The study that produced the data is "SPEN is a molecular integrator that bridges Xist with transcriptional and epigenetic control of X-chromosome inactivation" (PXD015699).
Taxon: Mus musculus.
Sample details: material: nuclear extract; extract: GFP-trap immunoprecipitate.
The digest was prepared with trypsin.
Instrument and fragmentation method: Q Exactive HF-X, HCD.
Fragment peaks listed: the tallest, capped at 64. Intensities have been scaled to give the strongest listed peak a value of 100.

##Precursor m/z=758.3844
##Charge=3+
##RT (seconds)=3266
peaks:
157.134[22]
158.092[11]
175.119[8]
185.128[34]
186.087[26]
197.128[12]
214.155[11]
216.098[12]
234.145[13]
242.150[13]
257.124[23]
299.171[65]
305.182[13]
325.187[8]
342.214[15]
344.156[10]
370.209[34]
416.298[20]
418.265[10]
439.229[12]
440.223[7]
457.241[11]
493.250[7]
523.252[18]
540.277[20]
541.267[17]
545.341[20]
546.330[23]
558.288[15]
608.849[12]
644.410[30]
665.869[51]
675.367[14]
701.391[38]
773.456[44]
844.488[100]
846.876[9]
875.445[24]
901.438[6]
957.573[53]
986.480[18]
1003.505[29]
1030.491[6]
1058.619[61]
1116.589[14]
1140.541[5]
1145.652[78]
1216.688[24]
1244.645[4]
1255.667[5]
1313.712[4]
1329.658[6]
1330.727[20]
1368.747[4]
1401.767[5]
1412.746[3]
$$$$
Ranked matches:
1. QLSQTQSQQQIQEAEGALASK [confident, 99%]
Mods: none; Theoretical neutral mass: 2272.1295 Da; Bonds covered: 13 of 20; Protein: Transcription factor 7-like 1 (Tcf7l1, Q9Z1J1); Location: 426-446; Organism: Mus musculus; Measured neutral mass: 2272.131 Da; Residues the ladder does not order: Q1-L2, S3-Q4, Q6-Q8, E13-A14, G16-A17, S20-K21
What each peak is: 214.155 a2; 234.145 y2; 242.150 b2; 305.182 y3; 344.156 internal QSQ; 370.209 internal QQI; 418.265 y4; 439.229 b4-H2O; 457.241 b4; 493.250 y10-H2O^2+; 540.277 b5-H2O; 541.267 b5-NH3; 546.330 y6; 558.288 b5; 675.367 y7; 875.445 y9; 901.438 b8; 986.480 y10-NH3; 1003.505 y10; 1116.589 y11; 1244.645 y12